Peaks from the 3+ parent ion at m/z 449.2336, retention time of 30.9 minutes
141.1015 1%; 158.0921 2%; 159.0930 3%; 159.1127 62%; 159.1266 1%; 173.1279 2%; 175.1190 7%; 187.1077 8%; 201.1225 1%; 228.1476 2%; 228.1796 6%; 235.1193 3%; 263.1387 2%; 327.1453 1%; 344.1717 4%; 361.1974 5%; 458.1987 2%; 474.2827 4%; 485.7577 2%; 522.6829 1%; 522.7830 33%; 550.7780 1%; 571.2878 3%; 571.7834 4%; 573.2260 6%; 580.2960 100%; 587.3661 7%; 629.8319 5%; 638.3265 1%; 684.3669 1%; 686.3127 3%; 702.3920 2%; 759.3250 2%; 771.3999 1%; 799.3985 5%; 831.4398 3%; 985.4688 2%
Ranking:
#1 SVDGREDLIWR - 99%
PTMs: none | Elemental formula: C58H92N18O19 | Calculated mass: 1344.6786 Da | Precursor mass error: +0.3 ppm | Intensity explained: 86% | Bonds covered: 9 of 10 | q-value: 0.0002 | Organism: Equus caballus
Peak assignments: 158.0921 is y1-NH3+ | 159.0930 is imm W | 159.1127 is a2+ | 175.1190 is y1+ | 187.1077 is b2+ | 344.1717 is y2-NH3+ | 361.1974 is y2+ | 458.1987 is int. DGRE | 474.2827 is y3+ | 485.7577 is y7-NH3++ | 522.7830 is y8++ | 571.2878 is y9-H2O++ | 571.7834 is y9-NH3++ | 580.2960 is y9++ | 587.3661 is y4+ | 629.8319 is y10++ | 702.3920 is y5+ | 759.3250 is b7+ | 831.4398 is y6+

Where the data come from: Organism(s): Equus caballus. Sample details: material: spermatozoa (semen pellet). The peptides result from digestion with trypsin. Acquisition details: instrument Q Exactive HF, fragmentation HCD.